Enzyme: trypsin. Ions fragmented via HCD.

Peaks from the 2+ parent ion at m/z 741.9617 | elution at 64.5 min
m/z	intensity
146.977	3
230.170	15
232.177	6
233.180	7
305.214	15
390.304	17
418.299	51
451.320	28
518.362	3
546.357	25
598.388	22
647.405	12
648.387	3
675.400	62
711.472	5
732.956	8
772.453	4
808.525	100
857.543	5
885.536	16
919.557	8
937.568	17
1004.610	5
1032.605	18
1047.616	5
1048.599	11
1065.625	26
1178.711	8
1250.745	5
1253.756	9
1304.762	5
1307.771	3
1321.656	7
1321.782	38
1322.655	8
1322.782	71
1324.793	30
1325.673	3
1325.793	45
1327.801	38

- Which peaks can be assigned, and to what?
  451.32 -> y1 +K[TMTpro], 598.39 -> y2 +F, 711.47 -> y3 +L, 808.53 -> y4 +P, 937.57 -> y5 +E, 1065.63 -> y6 +Q, 418.30 -> b1 +[TMTpro]-I, 546.36 -> b2 +Q, 675.40 -> b3 +E, 772.45 -> b4 +P, 885.54 -> b5 +L, 1032.61 -> b6 +F, 919.56 -> y5-H2O, 1047.62 -> y6-H2O, 1048.60 -> y6-NH3, 390.30 -> a1, 518.36 -> a2, 647.41 -> a3, 857.54 -> a5, 1004.61 -> a6, 732.96 -> p-H2O++, 305.21 -> tag ion

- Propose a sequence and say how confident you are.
  [TMTpro]-IQEPLFK[TMTpro]
ID confidence: 0.99

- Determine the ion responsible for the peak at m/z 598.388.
  The m/z 598.388 peak is y2, meaning the last 2 residues (FK), charge 1+.

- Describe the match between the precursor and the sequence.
  Expected m/z 741.9624; deviation -1.0 ppm.